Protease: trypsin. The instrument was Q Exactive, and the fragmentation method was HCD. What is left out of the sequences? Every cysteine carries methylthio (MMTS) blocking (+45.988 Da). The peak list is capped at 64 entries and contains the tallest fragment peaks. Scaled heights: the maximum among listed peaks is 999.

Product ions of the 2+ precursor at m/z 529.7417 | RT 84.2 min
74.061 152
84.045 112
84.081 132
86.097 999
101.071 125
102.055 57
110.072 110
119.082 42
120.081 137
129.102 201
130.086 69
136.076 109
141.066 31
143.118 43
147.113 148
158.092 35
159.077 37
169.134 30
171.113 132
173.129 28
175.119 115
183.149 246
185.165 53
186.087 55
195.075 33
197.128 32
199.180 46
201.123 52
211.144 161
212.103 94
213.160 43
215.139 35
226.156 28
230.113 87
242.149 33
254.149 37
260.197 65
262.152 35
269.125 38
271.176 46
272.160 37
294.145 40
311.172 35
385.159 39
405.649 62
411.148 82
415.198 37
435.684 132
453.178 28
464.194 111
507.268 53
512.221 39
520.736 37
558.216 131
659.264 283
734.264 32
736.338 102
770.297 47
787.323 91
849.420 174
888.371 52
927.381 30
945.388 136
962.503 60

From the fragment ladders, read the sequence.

Precursor: m/z 529.7417; charge: 2+; neutral mass: 1057.469 Da.

y series, read from the C-terminus, beginning at water plus a proton (19.018):
y1 175.119: +156.101 = R
y2 262.152: +87.033 = S
y3 411.148: +148.996 = C(+45.99)
y4 558.216: +147.068 = F
y5 659.264: +101.048 = T
y6 787.323: +128.059 = Q
y7 888.371: +101.048 = T
y8 945.388: +57.017 = G
Gap from the last y ion to MH+: 113.09 = L/I

b ladder (N-terminus first), start = proton (1.007):
b2 171.113: +170.106 = perhaps A + V, or G + L/I (order unknown)
b3 272.160: +101.047 = T

With a calculated mass of 1057.468 Da, LGTQTFCSR is the matched peptide. Caveat: nothing in these steps tells L from I.

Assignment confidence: 99%
Assigned peaks: 74.061 imm(T); 84.045 imm(Q-NH3); 86.097 imm(L/I); 101.071 imm(Q); 120.081 imm(F); 141.066 internal-GT-H2O; 143.118 a2; 158.092 y1-NH3; 159.077 internal-GT; 171.113 b2; 175.119 y1; 212.103 internal-TQ-H2O; 230.113 internal-TQ; 254.149 b3-H2O; 262.152 y2; 272.160 b3; 385.159 y6-H2O++; 411.148 y3; 435.684 y7-H2O++; 464.194 y8-H2O++; 520.736 precursor-H2O++; 558.216 y4; 659.264 y5; 770.297 y6-NH3; 787.323 y6; 888.371 y7; 927.381 y8-H2O; 945.388 y8